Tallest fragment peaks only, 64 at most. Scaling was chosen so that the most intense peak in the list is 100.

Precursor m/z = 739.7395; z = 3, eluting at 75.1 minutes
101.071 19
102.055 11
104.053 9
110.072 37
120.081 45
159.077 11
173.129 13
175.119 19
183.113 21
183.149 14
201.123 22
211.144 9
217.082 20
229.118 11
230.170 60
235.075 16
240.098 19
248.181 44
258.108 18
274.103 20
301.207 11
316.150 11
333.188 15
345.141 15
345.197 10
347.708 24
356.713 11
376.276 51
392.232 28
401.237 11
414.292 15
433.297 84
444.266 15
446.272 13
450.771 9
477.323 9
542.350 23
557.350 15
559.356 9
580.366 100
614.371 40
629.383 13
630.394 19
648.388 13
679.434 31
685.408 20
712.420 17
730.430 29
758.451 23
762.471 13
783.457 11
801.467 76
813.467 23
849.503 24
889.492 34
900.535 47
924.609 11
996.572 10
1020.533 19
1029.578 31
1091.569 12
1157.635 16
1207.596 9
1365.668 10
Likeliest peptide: (+229.16)-ALQSTAVEQFSM(+15.99)VFGK(+229.16) (99%)
Elemental formula: C94[13C]8H163N21[15N]2O29S
Mass error: +2.2 ppm
Measured neutral mass: 2216.197 Da
Explained peaks:
101.071 19 immonium Q
102.055 11 immonium E
104.053 9 immonium M
110.072 37 n/a
120.081 45 immonium F
159.077 11 n/a
173.129 13 n/a
175.119 19 n/a
183.113 21 n/a
183.149 14 n/a
201.123 22 internal VE-CO
211.144 9 n/a
217.082 20 n/a
229.118 11 internal VE
230.170 60 tag ion
235.075 16 internal SM(+15.99)
240.098 19 internal EQ-H2O
248.181 44 n/a
258.108 18 internal EQ
274.103 20 n/a
301.207 11 b1
316.150 11 n/a
333.188 15 n/a
345.141 15 n/a
345.197 10 n/a
347.708 24 n/a
356.713 11 n/a
376.276 51 y1
392.232 28 n/a
401.237 11 n/a
414.292 15 b2
433.297 84 y2
444.266 15 n/a
446.272 13 n/a
450.771 9 n/a
477.323 9 n/a
542.350 23 b3
557.350 15 n/a
559.356 9 n/a
580.366 100 y3
614.371 40 n/a
629.383 13 b4
630.394 19 n/a
648.388 13 n/a
679.434 31 y4
685.408 20 n/a
712.420 17 b5-H2O
730.430 29 b5
758.451 23 n/a
762.471 13 y5-CH4SO
783.457 11 b6-H2O
801.467 76 b6
813.467 23 n/a
849.503 24 y6-CH4SO
889.492 34 n/a
900.535 47 b7
924.609 11 n/a
996.572 10 y7-CH4SO
1020.533 19 n/a
1029.578 31 b8
1091.569 12 n/a
1157.635 16 b9
1207.596 9 n/a
1365.668 10 n/a

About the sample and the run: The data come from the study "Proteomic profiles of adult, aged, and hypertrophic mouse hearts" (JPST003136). The sample derives from Mus musculus. The sample: strain: C57BL/6J; material: heart left ventricle. Proteins were proteolysed with trypsin. The fragmentation method was HCD, and the measurements were made on Q Exactive.